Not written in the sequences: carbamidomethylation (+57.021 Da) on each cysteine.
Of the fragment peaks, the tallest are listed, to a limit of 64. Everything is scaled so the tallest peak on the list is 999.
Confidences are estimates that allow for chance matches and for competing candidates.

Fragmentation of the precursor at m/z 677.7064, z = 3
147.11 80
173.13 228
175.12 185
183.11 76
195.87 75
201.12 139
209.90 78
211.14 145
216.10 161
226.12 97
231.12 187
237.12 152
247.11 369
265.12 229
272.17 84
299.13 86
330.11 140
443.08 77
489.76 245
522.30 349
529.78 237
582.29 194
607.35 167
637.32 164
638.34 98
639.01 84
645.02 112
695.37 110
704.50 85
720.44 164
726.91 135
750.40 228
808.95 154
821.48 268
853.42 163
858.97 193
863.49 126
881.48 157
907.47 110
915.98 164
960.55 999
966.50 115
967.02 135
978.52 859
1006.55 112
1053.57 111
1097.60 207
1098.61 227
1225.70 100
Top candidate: VTNTYLNKHPLLDFSLR
Estimated probability: 99%
Lower-ranked matches: nothing close
Elemental formula: C93H147N25O26
Monoisotopic mass: 2030.0949 Da
Error: +1.2 ppm
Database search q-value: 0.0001
Protein match: Nephrocystin 3-like N-terminal domain-containing protein (ASPBRDRAFT_211648, A0A1L9U3L0)
Species: Aspergillus brasiliensis
Observed mass: 2030.097 Da
Fragment assignments: 175.12 = y1 | 522.30 = y4 | 637.32 = y5 | 750.40 = y6 | 863.49 = y7 | 960.55 = y8 | 1097.60 = y9 | 1225.70 = y10 | 726.91 = y12 2+ | 858.97 = y14 2+ | 915.98 = y15 2+ | 966.50 = y16 2+ | 201.12 = b2 | 907.47 = y15-NH3 2+ | 183.11 = b2-H2O | 1053.57 = b9-H2O | 173.13 = a2 | 1098.61 = y9 iso1

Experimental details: The sample was prepared from Aspergillus brasiliensis CBS 101740. The sample: strain: CBS 101740; material: conidia; treatment: untreated control; dose: 0 J/cm2. Protease for the digest: trypsin. Instrument for these spectra: Q Exactive HF.